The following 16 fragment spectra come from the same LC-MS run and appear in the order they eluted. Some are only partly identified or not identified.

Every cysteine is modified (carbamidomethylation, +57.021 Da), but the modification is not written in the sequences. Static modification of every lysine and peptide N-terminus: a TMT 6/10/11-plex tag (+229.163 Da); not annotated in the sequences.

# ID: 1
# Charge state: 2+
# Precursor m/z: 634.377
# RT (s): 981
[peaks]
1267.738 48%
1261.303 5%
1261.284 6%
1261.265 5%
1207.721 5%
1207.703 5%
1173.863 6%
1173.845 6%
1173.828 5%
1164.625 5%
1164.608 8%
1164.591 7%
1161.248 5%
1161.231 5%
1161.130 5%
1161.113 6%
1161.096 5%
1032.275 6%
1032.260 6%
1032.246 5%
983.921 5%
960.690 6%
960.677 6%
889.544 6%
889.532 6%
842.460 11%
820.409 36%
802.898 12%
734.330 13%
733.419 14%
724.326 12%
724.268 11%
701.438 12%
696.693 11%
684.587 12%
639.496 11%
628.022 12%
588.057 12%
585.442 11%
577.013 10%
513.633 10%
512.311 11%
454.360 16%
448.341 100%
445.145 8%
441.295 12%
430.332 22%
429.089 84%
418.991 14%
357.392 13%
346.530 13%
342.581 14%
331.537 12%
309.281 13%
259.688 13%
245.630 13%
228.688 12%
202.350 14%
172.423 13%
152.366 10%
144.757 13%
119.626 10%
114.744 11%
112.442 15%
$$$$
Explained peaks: none made
Best candidate: no reliable match
Measured neutral mass: 1266.739 Da

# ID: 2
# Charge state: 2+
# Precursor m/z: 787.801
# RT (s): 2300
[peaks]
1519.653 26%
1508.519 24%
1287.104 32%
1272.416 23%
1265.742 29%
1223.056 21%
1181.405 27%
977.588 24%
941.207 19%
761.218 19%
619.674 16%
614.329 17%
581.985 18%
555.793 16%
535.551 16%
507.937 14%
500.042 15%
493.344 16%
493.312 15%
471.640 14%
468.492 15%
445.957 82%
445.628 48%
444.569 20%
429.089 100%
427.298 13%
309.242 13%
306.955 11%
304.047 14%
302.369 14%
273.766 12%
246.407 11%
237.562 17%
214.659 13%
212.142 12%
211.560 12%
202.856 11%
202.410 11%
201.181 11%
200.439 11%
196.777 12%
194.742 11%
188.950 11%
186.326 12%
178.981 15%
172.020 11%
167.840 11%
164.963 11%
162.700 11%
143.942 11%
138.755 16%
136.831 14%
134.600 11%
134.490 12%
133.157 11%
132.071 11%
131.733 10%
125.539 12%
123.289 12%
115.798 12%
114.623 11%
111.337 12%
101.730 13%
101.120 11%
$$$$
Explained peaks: none made
Best candidate: no peptide assigned
Measured neutral mass: 1573.587 Da

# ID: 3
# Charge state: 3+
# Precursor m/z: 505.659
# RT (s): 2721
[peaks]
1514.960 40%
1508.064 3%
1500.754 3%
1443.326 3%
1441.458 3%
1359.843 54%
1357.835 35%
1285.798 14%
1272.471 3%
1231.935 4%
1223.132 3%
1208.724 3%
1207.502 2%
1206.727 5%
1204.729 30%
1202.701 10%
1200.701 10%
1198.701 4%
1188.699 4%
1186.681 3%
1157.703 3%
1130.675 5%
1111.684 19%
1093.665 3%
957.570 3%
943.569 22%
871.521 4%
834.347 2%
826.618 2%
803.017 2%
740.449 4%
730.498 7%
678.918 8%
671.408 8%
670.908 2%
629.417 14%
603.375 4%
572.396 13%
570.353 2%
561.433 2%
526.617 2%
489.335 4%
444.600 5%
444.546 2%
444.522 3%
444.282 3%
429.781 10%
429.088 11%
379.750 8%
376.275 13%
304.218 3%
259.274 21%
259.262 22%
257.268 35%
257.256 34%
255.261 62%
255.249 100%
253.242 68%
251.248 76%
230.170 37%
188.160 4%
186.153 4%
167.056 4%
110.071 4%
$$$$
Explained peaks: 376.275 (y1), 572.396 (y3), 629.417 (y4), 871.521 (y6), 379.750 (b3^2), 943.569 (b5), 570.353 (b7^2), 740.449 (y5-17), 730.498 (a3), 1514.960 (precursor), 230.170 (intact tag)
Best candidate: GKNQGPVK
Reliability: 75%
Could also be: none
Measured neutral mass: 1513.955 Da

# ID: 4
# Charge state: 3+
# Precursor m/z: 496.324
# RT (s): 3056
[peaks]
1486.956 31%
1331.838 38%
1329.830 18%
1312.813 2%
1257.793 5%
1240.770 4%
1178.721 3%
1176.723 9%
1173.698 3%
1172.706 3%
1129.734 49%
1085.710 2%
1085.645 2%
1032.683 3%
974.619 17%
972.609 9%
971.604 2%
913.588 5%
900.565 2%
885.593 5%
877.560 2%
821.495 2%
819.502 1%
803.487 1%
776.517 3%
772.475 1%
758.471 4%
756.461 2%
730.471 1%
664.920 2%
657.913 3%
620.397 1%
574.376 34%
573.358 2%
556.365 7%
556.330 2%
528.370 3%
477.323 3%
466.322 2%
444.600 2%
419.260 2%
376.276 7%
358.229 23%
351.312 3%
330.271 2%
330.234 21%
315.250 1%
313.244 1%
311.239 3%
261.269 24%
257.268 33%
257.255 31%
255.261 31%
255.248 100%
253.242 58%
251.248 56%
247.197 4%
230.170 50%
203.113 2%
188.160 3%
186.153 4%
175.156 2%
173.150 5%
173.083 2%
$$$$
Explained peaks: 376.276 (y1), 477.323 (y2), 574.376 (y3), 466.322 (y4^2), 1032.683 (y5), 1129.734 (y6), 358.229 (b1), 556.330 (b3), 913.588 (b4), 556.365 (y3-18), 330.234 (a1), 885.593 (a4), 1486.956 (precursor), 230.170 (intact tag)
Best candidate: QPTKPTK
Reliability: 98%
Could also be: none
Modified residues: only the fixed ones; Calculated mass: 1485.9487 Da; Protein: Nucleolin (A0A3Q2CX89); Measured neutral mass: 1485.950 Da

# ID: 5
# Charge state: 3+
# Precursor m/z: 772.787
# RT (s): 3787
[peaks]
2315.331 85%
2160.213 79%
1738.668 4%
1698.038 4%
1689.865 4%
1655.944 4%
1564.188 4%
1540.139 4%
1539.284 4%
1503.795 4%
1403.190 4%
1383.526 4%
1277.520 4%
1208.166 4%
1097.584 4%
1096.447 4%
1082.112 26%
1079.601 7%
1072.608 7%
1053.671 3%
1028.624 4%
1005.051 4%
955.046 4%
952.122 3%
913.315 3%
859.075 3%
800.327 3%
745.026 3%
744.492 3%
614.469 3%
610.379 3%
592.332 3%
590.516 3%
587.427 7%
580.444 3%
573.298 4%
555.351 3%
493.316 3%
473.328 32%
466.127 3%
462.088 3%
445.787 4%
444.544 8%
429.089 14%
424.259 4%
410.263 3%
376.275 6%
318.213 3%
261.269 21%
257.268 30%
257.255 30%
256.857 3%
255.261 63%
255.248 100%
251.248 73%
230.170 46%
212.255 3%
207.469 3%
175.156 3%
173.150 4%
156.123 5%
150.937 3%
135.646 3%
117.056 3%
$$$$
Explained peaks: none made
Best candidate: unassigned
Measured neutral mass: 2315.339 Da

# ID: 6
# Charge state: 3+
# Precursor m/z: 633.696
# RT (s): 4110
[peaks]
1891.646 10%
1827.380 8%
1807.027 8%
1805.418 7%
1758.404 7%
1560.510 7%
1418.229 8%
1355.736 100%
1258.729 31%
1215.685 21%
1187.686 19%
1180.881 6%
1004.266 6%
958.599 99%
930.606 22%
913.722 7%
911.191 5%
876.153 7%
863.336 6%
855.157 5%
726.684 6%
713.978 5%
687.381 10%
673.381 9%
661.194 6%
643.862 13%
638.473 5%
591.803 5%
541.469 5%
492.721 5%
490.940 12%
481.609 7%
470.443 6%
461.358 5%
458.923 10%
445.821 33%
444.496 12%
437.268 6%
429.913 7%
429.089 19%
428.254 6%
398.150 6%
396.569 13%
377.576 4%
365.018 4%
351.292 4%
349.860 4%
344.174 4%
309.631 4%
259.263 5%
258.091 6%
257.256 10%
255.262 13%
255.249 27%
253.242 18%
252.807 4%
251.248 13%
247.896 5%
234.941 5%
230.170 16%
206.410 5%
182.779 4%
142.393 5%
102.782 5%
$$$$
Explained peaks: none made
Best candidate: no peptide assigned
Measured neutral mass: 1898.066 Da

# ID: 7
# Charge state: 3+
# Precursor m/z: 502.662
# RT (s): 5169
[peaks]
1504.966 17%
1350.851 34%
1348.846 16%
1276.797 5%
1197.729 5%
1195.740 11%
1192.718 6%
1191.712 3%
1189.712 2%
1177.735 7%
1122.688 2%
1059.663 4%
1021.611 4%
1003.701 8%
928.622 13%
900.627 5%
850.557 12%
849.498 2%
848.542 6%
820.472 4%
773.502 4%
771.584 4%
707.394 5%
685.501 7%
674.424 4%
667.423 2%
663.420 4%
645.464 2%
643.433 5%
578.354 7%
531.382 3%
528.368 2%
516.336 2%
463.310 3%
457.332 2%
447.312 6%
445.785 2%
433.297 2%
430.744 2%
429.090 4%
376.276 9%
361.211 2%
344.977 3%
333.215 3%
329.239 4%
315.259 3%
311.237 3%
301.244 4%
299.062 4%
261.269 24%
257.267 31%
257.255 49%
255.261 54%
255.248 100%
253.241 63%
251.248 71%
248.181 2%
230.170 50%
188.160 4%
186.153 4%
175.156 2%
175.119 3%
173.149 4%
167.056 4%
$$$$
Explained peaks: 376.276 (y1), 447.312 (y2), 578.354 (y3), 707.394 (y4), 820.472 (y5), 1177.735 (y6), 329.239 (b1), 928.622 (b4), 1059.663 (b5), 301.244 (a1), 771.584 (a3), 900.627 (a4), 230.170 (intact tag)
Best candidate: VKLEMAK
Reliability: 90%
Could also be: none
Modified residues: only the fixed ones; Calculated mass: 1504.9620 Da; Protein: Mitochondrial proton/calcium exchanger protein (A0A3Q2CFZ5); Measured neutral mass: 1504.964 Da

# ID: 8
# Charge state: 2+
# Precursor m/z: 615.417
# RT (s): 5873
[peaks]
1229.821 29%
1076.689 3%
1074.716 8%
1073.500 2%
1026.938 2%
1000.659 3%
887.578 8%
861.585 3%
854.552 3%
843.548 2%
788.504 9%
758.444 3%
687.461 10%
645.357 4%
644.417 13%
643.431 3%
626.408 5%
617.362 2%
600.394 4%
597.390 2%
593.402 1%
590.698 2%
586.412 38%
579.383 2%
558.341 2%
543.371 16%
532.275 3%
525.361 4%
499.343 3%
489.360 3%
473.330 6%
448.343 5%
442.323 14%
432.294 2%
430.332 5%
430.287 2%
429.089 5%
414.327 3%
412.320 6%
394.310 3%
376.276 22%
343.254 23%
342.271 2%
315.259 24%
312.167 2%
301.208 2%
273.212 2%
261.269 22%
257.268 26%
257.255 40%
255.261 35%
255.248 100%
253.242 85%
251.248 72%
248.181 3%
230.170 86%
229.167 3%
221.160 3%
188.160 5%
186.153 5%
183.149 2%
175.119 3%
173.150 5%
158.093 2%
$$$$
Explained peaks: 376.276 (y1), 489.360 (y2), 586.412 (y3), 687.461 (y4), 788.504 (y5), 887.578 (y6), 343.254 (b1), 442.323 (b2), 543.371 (b3), 644.417 (b4), 854.552 (b6), 525.361 (b3-18), 626.408 (b4-18), 315.259 (a1), 414.327 (a2), 1229.821 (precursor), 230.170 (intact tag)
Best candidate: IVTTPIK
Reliability: 95%
Could also be: none
Modified residues: only the fixed ones; Calculated mass: 1228.8161 Da; Protein: Drebrin 1 (A0A3Q2G3L2); Measured neutral mass: 1228.819 Da

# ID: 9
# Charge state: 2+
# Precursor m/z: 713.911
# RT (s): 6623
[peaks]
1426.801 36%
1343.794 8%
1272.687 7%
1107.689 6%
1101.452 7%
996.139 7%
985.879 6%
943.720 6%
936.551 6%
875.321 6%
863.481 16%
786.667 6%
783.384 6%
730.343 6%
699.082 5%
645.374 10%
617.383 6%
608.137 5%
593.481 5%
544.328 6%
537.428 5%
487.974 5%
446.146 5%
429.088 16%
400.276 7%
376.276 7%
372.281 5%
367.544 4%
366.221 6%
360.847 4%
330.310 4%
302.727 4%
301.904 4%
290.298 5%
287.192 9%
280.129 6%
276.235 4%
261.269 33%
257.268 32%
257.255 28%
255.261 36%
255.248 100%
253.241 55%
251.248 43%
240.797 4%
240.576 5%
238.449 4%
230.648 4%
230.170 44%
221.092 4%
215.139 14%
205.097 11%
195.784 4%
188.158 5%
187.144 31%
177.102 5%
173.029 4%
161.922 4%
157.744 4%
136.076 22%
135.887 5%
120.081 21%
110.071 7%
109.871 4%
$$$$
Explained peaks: 376.276 (y1), 287.192 (b1), 400.276 (b2), 544.328 (b4), 645.374 (b5), 863.481 (b7), 372.281 (a2), 617.383 (a5), 120.081 (F immonium), 230.170 (intact tag)
Best candidate: GLSGTFAMGK
Reliability: 80%
Could also be: none
Measured neutral mass: 1425.807 Da

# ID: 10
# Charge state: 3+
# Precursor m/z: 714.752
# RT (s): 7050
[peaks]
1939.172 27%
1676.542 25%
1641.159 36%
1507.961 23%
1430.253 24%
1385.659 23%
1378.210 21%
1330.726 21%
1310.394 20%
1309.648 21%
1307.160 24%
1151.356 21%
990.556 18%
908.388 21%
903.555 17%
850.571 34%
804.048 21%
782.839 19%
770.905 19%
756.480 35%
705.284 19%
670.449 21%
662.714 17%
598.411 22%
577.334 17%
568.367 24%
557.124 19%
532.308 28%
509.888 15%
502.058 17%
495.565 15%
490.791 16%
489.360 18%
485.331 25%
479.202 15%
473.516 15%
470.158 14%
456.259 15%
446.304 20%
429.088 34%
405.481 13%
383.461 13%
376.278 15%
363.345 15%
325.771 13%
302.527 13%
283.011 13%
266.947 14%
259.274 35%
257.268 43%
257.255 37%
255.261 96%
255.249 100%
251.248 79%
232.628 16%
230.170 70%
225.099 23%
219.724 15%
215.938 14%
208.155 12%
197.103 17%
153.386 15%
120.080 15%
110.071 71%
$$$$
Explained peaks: 376.278 (y1), 489.360 (y2), 485.331 (b3), 598.411 (b4), 756.480 (b6), 490.791 (b8^2), 770.905 (b13^2), 532.308 (b9-18^2), 110.071 (H immonium), 230.170 (intact tag)
Best candidate: AALLASHSTACVELLK
Reliability: 65%
Could also be: none
Measured neutral mass: 2141.234 Da

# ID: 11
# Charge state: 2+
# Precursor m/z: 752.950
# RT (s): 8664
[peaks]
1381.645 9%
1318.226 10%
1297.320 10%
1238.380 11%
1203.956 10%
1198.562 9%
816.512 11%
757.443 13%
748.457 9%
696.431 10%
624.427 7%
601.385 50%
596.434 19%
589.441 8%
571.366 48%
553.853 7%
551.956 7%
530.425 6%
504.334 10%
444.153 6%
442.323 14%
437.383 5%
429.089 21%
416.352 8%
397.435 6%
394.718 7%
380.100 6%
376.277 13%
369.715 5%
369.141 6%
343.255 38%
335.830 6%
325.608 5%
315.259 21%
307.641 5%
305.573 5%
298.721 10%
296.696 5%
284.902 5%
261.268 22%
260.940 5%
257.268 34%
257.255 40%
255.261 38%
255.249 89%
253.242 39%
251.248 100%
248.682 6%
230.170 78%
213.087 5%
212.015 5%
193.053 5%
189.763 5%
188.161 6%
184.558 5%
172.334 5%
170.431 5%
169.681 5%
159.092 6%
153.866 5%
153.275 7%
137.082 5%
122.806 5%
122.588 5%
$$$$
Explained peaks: 376.277 (y1), 504.334 (y2), 601.385 (y3), 748.457 (y4), 343.255 (b1), 442.323 (b2), 571.366 (b3), 757.443 (b4), 315.259 (a1), 159.092 (W immonium), 230.170 (intact tag)
Best candidate: LVEWFPQK
Reliability: 95%
Could also be: none
Modified residues: only the fixed ones; Calculated mass: 1503.8855 Da; Protein: UDP-glucuronosyltransferase (A0A3Q2G0J2); Measured neutral mass: 1503.885 Da

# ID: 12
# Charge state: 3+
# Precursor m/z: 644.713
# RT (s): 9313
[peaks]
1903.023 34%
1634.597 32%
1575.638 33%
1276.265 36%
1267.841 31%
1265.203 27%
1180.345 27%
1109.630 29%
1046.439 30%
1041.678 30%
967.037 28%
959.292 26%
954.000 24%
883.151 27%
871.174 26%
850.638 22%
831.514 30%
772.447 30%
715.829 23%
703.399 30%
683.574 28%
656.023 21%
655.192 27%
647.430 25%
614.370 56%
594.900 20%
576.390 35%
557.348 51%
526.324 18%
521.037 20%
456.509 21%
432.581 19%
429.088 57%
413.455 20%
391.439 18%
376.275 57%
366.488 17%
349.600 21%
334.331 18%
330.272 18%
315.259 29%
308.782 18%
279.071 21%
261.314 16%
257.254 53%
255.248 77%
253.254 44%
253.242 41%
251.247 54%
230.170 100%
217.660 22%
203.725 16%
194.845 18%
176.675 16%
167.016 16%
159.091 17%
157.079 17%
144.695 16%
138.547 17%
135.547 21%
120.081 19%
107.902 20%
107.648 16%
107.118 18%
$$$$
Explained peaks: 376.275 (y1), 576.390 (y3), 647.430 (y4), 831.514 (y6), 557.348 (b3), 614.370 (b4), 159.091 (W immonium), 230.170 (intact tag)
Best candidate: DVIGWTLSSPASLK
Reliability: 75%
Could also be: none
Measured neutral mass: 1931.117 Da

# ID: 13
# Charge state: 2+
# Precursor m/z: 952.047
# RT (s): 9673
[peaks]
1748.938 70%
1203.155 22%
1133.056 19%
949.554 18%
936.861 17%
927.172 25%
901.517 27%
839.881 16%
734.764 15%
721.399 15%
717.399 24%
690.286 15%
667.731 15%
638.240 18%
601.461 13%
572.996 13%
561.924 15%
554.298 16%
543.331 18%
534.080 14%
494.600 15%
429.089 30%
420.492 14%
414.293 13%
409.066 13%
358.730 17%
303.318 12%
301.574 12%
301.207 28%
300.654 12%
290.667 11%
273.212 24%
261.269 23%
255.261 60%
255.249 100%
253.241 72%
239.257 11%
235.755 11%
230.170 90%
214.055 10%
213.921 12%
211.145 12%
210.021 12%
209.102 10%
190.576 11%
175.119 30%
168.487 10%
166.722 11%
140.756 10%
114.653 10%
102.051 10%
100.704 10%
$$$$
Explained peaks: 175.119 (y1), 301.207 (b1), 414.293 (b2), 543.331 (b3), 717.399 (b5), 901.517 (b7), 273.212 (a1), 230.170 (intact tag)
Best candidate: ALESSIAPIVVFASNR
Reliability: 75%
Could also be: none
Measured neutral mass: 1902.079 Da

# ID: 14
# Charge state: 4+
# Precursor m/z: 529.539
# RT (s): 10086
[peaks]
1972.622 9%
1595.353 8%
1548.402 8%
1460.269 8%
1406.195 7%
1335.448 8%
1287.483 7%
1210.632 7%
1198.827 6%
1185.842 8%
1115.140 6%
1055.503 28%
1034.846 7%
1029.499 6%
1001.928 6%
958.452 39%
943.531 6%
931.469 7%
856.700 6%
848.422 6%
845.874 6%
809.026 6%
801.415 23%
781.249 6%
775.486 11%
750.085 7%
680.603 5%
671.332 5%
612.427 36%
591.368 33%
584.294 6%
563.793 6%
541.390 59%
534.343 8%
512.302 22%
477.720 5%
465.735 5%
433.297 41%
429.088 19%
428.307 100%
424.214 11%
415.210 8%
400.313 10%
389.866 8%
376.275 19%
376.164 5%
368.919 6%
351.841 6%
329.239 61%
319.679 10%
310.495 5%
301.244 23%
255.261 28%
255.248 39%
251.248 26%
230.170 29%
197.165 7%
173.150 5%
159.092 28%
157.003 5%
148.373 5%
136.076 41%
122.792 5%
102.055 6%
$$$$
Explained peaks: none made
Best candidate: unknown
Measured neutral mass: 2114.127 Da

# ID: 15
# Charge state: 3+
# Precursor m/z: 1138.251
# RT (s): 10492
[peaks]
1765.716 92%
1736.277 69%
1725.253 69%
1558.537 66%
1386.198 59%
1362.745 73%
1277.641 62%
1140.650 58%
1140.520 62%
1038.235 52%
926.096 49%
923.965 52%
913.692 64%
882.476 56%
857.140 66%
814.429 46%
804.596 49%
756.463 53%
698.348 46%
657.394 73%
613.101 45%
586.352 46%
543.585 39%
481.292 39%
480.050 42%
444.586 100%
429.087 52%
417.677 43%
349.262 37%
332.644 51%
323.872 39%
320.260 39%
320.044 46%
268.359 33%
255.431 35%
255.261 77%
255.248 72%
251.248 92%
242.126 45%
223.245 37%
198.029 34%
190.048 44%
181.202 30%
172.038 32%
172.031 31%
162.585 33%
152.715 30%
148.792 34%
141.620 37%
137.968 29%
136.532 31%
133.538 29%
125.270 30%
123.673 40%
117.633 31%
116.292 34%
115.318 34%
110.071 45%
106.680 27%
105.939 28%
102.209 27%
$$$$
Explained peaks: 1362.745 (y10), 1386.198 (y21^2), 1140.520 (b17^2)
Best candidate: AQNVFEDLSQIEMRCNDILDMTALK
Reliability: 55%
Could also be: LGQERGVEPQSQVGGPAQSRGATGLTM[Oxidation]YHR [15%]
More than one sequence is compatible with the scan.
Measured neutral mass: 3411.731 Da

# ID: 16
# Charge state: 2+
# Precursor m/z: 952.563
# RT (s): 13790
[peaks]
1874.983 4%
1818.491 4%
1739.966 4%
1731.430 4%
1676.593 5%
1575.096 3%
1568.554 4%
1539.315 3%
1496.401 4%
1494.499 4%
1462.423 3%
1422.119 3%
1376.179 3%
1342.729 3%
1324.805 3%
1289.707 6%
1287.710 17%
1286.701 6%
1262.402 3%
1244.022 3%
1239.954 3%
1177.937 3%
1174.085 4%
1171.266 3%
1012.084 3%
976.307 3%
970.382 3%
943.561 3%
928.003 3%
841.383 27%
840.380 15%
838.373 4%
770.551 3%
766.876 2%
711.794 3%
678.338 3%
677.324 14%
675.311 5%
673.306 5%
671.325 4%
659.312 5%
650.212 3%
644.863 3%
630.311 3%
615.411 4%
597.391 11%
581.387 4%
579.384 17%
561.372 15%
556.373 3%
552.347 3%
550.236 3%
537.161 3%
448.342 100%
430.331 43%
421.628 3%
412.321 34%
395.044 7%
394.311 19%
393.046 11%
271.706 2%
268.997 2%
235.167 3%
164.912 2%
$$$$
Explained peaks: none made
Best candidate: not identified
Measured neutral mass: 1903.111 Da

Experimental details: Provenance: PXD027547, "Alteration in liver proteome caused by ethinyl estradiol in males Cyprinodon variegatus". Organism of origin: Cyprinodon variegatus. The study asks how the synthetic estrogen ethinyl estradiol changes the liver proteome of adult male sheepshead minnow. Fish were exposed to 100 ng/L ethinyl estradiol or a DMSO solvent control for 7 days. Five pools per treatment, each of three fish, were labelled in one TMT10-plex set and split into 8 fractions. Recorded for this sample: run type: fraction series; material: liver; sex: male; TMT mix: 5 ethinyl estradiol 100 ng/L pools and 5 solvent control (DMSO) pools; time: 7 days exposure. Digest: trypsin. Mass spectrometer: LTQ Orbitrap Elite.